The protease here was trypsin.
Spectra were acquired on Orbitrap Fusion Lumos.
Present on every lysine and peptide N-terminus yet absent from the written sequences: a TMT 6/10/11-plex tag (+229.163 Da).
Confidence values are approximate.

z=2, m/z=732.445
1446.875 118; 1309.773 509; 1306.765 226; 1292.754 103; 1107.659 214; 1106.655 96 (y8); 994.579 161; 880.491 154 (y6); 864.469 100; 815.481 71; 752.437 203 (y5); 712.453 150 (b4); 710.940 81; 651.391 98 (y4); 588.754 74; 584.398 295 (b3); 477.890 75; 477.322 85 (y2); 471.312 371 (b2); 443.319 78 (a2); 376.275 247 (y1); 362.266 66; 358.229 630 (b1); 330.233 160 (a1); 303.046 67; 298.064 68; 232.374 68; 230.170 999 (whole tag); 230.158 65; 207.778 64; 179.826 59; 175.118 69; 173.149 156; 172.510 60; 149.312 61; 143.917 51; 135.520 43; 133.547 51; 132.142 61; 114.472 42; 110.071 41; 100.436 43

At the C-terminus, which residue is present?
Lysine, written K.

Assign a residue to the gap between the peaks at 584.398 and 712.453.
The gap is 128.055, which matches glutamine (Q), residue mass 128.059.

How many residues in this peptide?
9 residues in total.

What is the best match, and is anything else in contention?
1. QLLQTSSTK: 99%